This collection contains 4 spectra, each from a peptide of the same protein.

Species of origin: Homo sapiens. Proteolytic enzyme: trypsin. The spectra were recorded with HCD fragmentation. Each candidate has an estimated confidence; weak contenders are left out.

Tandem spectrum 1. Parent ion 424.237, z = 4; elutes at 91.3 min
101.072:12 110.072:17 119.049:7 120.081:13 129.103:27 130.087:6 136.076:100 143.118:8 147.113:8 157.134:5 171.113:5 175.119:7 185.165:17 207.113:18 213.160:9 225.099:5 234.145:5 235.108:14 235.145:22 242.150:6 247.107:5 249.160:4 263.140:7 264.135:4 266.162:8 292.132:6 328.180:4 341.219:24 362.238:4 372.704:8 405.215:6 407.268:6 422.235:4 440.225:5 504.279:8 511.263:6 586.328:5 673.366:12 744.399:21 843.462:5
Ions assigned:
101.072  imm. Q
110.072  imm. H
129.103  y1-H2O
130.087  y1-NH3
136.076  imm. Y
143.118  internal VA-CO
147.113  y1
171.113  internal VA
185.165  a2
207.113  internal AY-CO
213.160  b2
225.099  internal SH
234.145  y2
235.108  internal AY
235.145  internal YV-CO
242.150  internal IQ
263.140  internal YV
266.162  internal HK
328.180  y6-H2O++
341.219  b3
362.238  y3
372.704  y7++
405.215  internal IQY
422.235  y8++
440.225  internal SSHK
504.279  b4
586.328  y5
673.366  y6
744.399  y7
843.462  y8
Top candidate: VIQYLAYVASSHKSK [almost certain]

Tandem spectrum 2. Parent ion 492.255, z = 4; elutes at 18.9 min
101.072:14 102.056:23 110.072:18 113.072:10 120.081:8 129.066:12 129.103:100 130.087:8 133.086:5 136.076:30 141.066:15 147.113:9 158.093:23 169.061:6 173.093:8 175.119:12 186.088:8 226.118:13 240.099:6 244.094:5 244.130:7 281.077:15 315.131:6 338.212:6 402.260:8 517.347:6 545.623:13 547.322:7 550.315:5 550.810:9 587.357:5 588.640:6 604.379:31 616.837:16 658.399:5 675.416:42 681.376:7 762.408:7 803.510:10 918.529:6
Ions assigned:
101.072  imm. Q
102.056  imm. E
129.103  y1-H2O
130.087  y1-NH3
136.076  imm. Y
147.113  y1
158.093  a2
169.061  b2-NH3
186.088  b2
244.094  internal DQ
244.130  internal KD
315.131  b3
338.212  y6++
402.260  y7++
517.347  y4
550.315  y10-H2O++
550.810  y10-NH3++
587.357  y5-NH3
604.379  y5
616.837  y11++
675.416  y6
762.408  y13++
803.510  y7
Top candidate: NAEQYKDQADKASTRLK [almost certain]

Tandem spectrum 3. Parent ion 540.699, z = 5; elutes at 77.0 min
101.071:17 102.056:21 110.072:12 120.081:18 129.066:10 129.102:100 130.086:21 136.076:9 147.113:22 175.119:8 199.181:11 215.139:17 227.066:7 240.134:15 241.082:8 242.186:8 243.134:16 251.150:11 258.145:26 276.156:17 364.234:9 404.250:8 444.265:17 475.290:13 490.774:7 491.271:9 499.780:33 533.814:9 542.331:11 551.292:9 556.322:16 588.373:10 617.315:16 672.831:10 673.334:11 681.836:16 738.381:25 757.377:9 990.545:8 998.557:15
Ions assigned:
101.071  imm. Q
102.056  imm. E
129.102  y1-H2O
130.086  y1-NH3
147.113  y1
215.139  internal LE-CO
242.186  b2
243.134  internal LE
258.145  y2-H2O
276.156  y2
404.250  y3
475.290  y4
490.774  b8-H2O++
491.271  b8-NH3++
499.780  b8++
551.292  y9-NH3++
556.322  b9++
588.373  y5
617.315  y10++
672.831  y11-H2O++
673.334  y11-NH3++
681.836  y11++
738.381  y12++
990.545  y8
998.557  b8
Top candidate: LKKLEEEQIILEDQNC(cam)KLAKEK [almost certain]

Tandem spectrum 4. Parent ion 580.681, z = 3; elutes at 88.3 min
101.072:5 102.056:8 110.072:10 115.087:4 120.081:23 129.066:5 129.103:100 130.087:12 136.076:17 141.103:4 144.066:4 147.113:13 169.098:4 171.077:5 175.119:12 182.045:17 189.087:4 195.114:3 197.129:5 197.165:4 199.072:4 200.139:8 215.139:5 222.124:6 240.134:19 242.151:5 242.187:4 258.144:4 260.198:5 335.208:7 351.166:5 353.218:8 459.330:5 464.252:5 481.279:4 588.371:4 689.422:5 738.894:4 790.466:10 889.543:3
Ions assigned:
101.072  imm. Q
102.056  imm. E
129.103  y1-H2O
130.087  y1-NH3
147.113  y1
222.124  b2-H2O
240.134  b2
242.187  y2-H2O
260.198  y2
335.208  b3-H2O
353.218  b3
459.330  y4
464.252  b4-NH3
481.279  b4
588.371  y5
689.422  y6
790.466  y7
889.543  y8
Top candidate: (pyro)-QKLQLEKVTTEAKLK [almost certain]

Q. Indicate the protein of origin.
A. Myosin-9 (MYH9, P35579).